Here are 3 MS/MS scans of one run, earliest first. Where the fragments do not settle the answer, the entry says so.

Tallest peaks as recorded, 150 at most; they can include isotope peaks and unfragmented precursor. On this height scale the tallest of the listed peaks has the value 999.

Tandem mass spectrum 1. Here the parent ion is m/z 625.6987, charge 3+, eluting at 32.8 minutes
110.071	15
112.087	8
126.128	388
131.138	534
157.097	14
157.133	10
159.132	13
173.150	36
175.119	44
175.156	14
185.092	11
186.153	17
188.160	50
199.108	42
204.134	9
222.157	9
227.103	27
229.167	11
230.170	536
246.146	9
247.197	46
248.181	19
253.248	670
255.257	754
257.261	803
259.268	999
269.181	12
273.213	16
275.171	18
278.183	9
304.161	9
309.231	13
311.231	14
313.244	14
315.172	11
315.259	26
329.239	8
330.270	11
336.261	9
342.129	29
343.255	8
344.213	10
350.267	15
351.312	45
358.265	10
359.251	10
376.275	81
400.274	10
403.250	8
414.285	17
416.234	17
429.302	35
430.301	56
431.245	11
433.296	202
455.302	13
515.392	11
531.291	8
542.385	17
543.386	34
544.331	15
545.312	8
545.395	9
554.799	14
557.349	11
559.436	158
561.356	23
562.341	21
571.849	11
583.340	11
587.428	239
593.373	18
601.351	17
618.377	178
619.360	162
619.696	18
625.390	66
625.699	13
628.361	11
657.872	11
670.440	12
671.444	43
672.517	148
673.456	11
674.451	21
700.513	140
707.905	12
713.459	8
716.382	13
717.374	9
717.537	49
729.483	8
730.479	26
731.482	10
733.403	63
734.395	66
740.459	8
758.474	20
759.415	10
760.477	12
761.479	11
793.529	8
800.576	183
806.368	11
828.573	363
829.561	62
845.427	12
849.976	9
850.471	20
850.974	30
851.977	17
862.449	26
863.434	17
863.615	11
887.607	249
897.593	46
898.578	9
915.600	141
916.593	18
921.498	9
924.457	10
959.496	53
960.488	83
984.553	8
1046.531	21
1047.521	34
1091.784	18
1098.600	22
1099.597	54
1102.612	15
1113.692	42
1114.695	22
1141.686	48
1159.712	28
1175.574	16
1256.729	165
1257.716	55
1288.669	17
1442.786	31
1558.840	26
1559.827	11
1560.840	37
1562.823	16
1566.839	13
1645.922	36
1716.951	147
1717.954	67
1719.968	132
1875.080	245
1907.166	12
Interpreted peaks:
ion	m/z
y1 +K[TMT6plex]	376.275
y2 +G	433.296
y3 +Q[Deamidated]	562.341
y4 +G	619.360
y5 +D	734.395
y6 +E	863.434
y7 +P	960.488
y8 +S	1047.521
y9 +Q	1175.574
y10 +L	1288.669
b1 +[TMT6plex]-K[TMT6plex]	587.428
b2 +L	700.513
b3 +Q	828.573
b4 +S	915.600
b6 +PE	1141.686
b7 +D	1256.729
b9 +GQ[Deamidated]	1442.786
y1-18	358.265
y1-17	359.251
y3-18	544.331
y3-17	545.312
y4-18	601.351
y5-18	716.382
y5-17	717.374
y6-18	845.427
b4-18	897.593
b4-17	898.578
a1	559.436
a2	672.517
a3	800.576
a4	887.607
parent^3+	625.699
parent	1875.080
internal PED	342.129
tag ion	230.170
reporter ion	126.128
reporter ion	131.138
Likeliest peptide: [TMT6plex]-K[TMT6plex]LQSPEDGQ[Deamidated]GK[TMT6plex]
Probability correct: 0.60
Other candidates: none

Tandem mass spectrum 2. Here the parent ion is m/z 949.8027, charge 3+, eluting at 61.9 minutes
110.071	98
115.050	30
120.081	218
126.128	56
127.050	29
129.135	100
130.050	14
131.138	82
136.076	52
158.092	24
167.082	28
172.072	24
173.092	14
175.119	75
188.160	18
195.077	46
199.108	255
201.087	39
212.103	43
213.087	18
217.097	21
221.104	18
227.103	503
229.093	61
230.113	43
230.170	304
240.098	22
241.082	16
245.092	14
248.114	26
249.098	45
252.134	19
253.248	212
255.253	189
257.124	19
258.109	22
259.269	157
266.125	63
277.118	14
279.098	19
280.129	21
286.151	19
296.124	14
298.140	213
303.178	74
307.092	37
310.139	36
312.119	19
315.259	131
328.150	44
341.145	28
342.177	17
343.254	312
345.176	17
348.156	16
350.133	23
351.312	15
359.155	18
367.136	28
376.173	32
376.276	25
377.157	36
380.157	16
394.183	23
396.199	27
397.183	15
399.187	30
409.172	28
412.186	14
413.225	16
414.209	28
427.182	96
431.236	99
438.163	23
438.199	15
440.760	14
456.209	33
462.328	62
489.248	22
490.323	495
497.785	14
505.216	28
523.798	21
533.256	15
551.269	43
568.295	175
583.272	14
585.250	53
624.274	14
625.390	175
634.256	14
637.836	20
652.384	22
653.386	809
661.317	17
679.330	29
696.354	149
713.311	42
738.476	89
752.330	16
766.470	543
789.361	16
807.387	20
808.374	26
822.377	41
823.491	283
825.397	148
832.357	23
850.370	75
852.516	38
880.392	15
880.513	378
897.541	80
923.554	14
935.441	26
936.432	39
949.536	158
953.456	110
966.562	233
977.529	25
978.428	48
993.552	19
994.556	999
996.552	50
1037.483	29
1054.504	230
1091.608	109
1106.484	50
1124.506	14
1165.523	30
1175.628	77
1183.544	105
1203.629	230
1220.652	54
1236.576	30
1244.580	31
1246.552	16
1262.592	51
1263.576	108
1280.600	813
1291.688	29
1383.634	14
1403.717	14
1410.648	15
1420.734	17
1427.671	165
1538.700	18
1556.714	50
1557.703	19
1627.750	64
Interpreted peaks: nothing assigned
Likeliest peptide: unassigned

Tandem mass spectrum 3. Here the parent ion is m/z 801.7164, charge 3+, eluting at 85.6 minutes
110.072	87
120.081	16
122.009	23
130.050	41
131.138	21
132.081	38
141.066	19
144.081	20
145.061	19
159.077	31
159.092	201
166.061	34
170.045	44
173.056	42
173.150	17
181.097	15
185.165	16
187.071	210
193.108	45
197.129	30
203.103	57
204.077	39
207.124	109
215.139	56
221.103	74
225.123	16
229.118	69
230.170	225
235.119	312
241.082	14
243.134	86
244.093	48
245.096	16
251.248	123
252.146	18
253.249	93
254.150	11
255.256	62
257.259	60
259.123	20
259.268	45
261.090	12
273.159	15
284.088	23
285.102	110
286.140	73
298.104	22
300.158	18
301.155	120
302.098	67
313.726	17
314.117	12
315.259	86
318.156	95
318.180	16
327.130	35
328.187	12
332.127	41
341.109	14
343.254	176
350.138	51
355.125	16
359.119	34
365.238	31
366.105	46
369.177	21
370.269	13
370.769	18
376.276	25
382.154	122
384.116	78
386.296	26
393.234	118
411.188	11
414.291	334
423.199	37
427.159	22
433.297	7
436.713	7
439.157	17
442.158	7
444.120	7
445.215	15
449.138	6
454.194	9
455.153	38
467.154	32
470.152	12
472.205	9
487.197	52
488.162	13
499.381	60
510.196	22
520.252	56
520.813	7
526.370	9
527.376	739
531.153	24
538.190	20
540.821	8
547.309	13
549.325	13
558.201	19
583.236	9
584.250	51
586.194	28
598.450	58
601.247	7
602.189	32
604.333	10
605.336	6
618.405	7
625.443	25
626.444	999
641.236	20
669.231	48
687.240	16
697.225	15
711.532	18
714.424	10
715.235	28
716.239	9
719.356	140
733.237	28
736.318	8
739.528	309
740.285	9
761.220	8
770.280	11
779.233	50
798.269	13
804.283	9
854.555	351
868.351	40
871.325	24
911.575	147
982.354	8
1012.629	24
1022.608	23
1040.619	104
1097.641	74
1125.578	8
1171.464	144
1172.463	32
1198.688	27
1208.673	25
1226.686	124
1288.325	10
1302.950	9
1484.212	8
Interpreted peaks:
ion	m/z
y2 +PS	203.103
y3 +M[+15.9949]	350.138
y4 +H	487.197
y5 +P	584.250
y7 +AC[+45.9877]	804.283
b1 +[+229.1629]-I	343.254
b2 +A	414.291
b3 +L	527.376
b4 +V	626.444
b5 +I	739.528
b6 +D	854.555
b7 +G	911.575
b8 +E	1040.619
b9 +G	1097.641
b10 +E	1226.686
y3-64	286.140
y3-18	332.127
y4-64	423.199
y5-64	520.252
y6-18	715.235
y7-64	740.285
y8-64	871.325
b8-18	1022.608
b10-18	1208.673
a1	315.259
a2	386.296
a3	499.381
a4	598.450
a5	711.532
a8	1012.629
a10	1198.688
internal DG-28	145.061
internal GE-28	159.077
internal DG	173.056
internal GE	187.071
internal PH-28	207.124
internal EL-28	215.139
internal EL-18	225.123
internal ID	229.118
internal PH	235.119
internal EL	243.134
internal GEG	244.093
internal M[+15.9949]P	245.096
internal EM	261.090
internal DGE-18	284.088
internal HM[+15.9949]	285.102
internal GEL	300.158
internal DGE	302.098
internal VID	328.187
internal DGEG	359.119
internal PHM[+15.9949]	382.154
internal C[+45.9877]PH	384.116
internal LEMA	445.215
internal MAC[+45.9877]P	449.138
internal AC[+45.9877]PH	455.153
internal C[+45.9877]PHM[+15.9949]	531.153
immonium H	110.072
tag ion	230.170
reporter ion	131.138
y6-18 13C	716.239
Likeliest peptide: [+229.1629]-IALVIDGEGELEMAC[+45.9877]PHM[+15.9949]PS
Probability correct: 0.90
Other candidates: none
Taxon: Pisum sativum

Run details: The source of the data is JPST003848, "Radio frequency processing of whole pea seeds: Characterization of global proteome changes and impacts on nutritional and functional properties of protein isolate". Organism: Lathyrus oleraceus subsp. oleraceus. Sample conditions: material: seed protein isolate. Proteins were digested with trypsin. Acquisition instrument: Q Exactive.